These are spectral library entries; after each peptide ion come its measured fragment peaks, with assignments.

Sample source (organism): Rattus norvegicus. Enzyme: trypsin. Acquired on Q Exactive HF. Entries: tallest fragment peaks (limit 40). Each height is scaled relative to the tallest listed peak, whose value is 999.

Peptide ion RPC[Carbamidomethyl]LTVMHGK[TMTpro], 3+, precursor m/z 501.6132
110.071 : 999 imm(H)
157.108 : 48
195.088 : 35 int HG
230.170 : 62
269.107 : 45 int MH
279.179 : 31
305.215 : 83 tag ion
323.225 : 98
348.206 : 38
388.288 : 55
414.192 : 31 b3
451.320 : 178 y1
508.342 : 710 y2
527.278 : 42 b4
547.353 : 35
584.300 : 38
600.329 : 44 a5
610.313 : 146 b5-H2O
628.324 : 49 b5
645.401 : 495 y3
682.371 : 38
683.367 : 48
699.398 : 348 a6
710.366 : 30 b6-NH3
727.392 : 429 b6
776.442 : 70 y4
813.411 : 62
830.438 : 599 a7
841.404 : 56 b7-NH3
858.433 : 615 b7
967.498 : 88 a8
981.557 : 30
995.491 : 97 b8
1052.513 : 37 b9
1070.525 : 35
1255.641 : 214
1329.680 : 94
1342.688 : 98
1346.703 : 160
1502.824 : 116 precursor
Confidence in the match: confident, 99%

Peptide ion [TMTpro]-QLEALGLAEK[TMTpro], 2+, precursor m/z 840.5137
110.071 : 142
120.081 : 67
136.076 : 101
175.119 : 67
230.170 : 159
233.180 : 66
305.215 : 169 tag ion
323.225 : 133
348.257 : 43
388.289 : 98
418.299 : 44
433.273 : 168 b1
440.283 : 46
451.320 : 260 y1
452.283 : 43
546.358 : 72 b2
548.374 : 91
576.369 : 43
580.363 : 92 y2
651.400 : 166 y3
675.400 : 181 b3
746.437 : 205 b4
753.447 : 65
764.485 : 49 y4
821.506 : 205 y5
859.521 : 167 b5
916.543 : 133 b6
934.591 : 87 y6
939.488 : 107
1005.628 : 105 y7
1029.628 : 116 b7
1100.665 : 75 b8
1134.672 : 53 y8
1229.708 : 93 b9
1247.754 : 70 y9
1450.859 : 42
1518.882 : 416
1522.898 : 123
1524.903 : 419
1680.023 : 999 precursor
Confidence in the match: confident, 99%